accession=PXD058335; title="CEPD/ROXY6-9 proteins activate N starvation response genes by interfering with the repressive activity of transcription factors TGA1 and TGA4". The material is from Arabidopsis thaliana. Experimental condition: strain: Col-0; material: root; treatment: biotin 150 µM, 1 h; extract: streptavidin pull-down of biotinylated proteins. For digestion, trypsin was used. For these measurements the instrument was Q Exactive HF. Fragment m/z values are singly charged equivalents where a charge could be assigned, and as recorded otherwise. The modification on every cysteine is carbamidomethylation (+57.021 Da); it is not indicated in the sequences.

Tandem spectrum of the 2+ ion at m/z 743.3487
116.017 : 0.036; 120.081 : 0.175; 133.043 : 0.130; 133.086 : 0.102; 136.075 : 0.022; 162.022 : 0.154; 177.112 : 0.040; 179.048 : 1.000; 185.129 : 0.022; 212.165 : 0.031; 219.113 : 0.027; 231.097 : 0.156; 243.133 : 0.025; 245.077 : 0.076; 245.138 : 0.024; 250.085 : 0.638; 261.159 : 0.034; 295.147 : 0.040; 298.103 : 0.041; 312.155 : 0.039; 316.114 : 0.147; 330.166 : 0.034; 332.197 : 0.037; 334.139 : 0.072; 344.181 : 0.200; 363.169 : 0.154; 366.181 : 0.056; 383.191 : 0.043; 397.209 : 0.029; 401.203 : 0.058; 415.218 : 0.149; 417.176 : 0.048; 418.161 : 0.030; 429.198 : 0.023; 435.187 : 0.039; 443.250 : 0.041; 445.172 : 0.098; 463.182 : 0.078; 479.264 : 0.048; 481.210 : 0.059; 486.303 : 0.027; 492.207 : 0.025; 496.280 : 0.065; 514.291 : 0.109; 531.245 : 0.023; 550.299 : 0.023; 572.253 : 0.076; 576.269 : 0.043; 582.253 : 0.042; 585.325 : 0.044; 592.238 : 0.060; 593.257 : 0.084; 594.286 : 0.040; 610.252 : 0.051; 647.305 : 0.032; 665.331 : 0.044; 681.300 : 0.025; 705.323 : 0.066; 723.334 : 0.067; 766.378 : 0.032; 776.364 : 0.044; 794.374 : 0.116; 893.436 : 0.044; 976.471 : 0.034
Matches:
1. EDAFFLAVTELAC | 0.99
Formula: C67H100N14O22S | Theoretical neutral mass: 1484.6857 Da | Explained intensity: 79% | Backbone bonds with an ion: 11 of 12 | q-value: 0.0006 | Neutral mass: 1484.683 Da | Cleavage: one end was not made by the enzyme | Order taken from the database: E1-D2
Matched peaks:
120.081: immonium F
133.043: immonium C(cam)
179.048: y(1)
185.129: internal LA
219.113: internal AF
231.097: internal TE
243.133: internal EL
245.077: b(2)
250.085: y(2)
261.159: internal FL
298.103: b(3)-18
312.155: internal VTE-18
316.114: b(3)
330.166: internal VTE
332.197: internal FLA
334.139: internal DAF
344.181: internal TEL
363.169: y(3)
366.181: internal AFF
401.203: internal AVTE
415.218: internal TELA
435.187: a(4)
443.250: internal VTEL
445.172: b(4)-18
463.182: b(4)
479.264: internal AFFL
481.210: internal DAFF
492.207: y(4)
582.253: a(5)
592.238: b(5)-18
593.257: y(5)
610.252: b(5)
705.323: b(6)-18
723.334: b(6)
766.378: a(7)
776.364: b(7)-18
794.374: b(7)
893.436: b(8)
976.471: b(9)-18